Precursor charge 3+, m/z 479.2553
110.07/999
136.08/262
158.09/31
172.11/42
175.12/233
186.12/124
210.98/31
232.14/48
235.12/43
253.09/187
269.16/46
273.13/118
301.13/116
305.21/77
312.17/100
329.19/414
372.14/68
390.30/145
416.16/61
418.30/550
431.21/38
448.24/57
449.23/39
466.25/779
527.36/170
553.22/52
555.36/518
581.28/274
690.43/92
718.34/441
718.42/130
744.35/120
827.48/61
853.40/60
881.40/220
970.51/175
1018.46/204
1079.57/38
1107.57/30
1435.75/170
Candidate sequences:
* [+304.2071]-IHYHDHPGR - 0.99
Modifications: a TMTpro tag on the N-terminus
Monoisotopic mass: 1434.7441 Da
Matched intensity: 92%
Order taken from the database: none
Fragment annotation: imm(H) at 110.07 | imm(Y) at 136.08 | y1-NH3 at 158.09 | y1 at 175.12 | y2 at 232.14 | internal HP at 235.12 | internal HD at 253.09 | internal HY-CO at 273.13 | internal HY at 301.13 | cleaved tag at 305.21 | y3-NH3 at 312.17 | y3 at 329.19 | a1 at 390.30 | internal YHD at 416.16 | b1 at 418.30 | y4-H2O at 448.24 | y4-NH3 at 449.23 | y4 at 466.25 | a2 at 527.36 | internal HYHD at 553.22 | b2 at 555.36 | y5 at 581.28 | a3 at 690.43 | y6 at 718.34 | b3 at 718.42 | y7 at 881.40 | b5 at 970.51 | y8 at 1018.46 | a6 at 1079.57 | b6 at 1107.57 | prec at 1435.75

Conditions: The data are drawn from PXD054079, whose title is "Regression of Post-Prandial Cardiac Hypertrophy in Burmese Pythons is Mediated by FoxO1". Sample source (organism): Python bivittatus. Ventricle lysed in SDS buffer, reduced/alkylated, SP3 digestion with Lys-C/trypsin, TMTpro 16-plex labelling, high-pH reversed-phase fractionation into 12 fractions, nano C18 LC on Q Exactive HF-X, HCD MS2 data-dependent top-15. Proteins were digested with trypsin. The instrument used was Q Exactive HF-X. Processing: isotope clusters collapsed and converted to charge 1; other peaks left as measured.